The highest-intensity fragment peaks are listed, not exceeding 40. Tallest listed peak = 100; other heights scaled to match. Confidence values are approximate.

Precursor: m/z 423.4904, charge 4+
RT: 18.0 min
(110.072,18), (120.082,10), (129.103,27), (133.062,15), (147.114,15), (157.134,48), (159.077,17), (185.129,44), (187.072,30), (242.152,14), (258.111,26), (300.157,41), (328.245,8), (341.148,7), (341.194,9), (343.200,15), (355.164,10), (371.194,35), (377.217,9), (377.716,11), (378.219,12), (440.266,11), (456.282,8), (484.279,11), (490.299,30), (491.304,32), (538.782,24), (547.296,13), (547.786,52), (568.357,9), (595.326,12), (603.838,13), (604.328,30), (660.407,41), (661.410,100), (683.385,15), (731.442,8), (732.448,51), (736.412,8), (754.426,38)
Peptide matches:
1. IADALLN(-nh3)SGVADKVGHK | very low, 35%
Peak annotations:
(110.072,18) = imm H, (120.082,10) = ?, (129.103,27) = y1-H2O, (133.062,15) = ?, (147.114,15) = y1, (157.134,48) = a2, (159.077,17) = int(AD-CO), (185.129,44) = b2, (187.072,30) = int(AD), (242.152,14) = ?, (258.111,26) = int(ADA), (300.157,41) = b3, (328.245,8) = ?, (341.148,7) = int(N(-nh3)SGV), (341.194,9) = y3, (343.200,15) = a4, (355.164,10) = int(LN(-nh3)SG), (371.194,35) = b4, (377.217,9) = ?, (377.716,11) = y7^2, (378.219,12) = ?, (440.266,11) = y4, (456.282,8) = a5, (484.279,11) = b5, (490.299,30) = ?, (491.304,32) = ?, (538.782,24) = y11-H2O^2, (547.296,13) = ?, (547.786,52) = y11^2, (568.357,9) = y5, (595.326,12) = y12-H2O^2, (603.838,13) = ?, (604.328,30) = y12^2, (660.407,41) = ?, (661.410,100) = ?, (683.385,15) = y6, (731.442,8) = ?, (732.448,51) = ?, (736.412,8) = y7-H2O, (754.426,38) = y7

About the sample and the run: The sample derives from Acididesulfobacillus acetoxydans. Recorded for this sample: strain: DSM 29876; material: cells; medium: anoxic basal medium with glycerol and yeast extract; time: mid-exponential phase; treatment: nitrate as electron acceptor (20 mM nitrate). The protease here was trypsin. The spectra come from Orbitrap Exploris 480, and fragmentation was by HCD.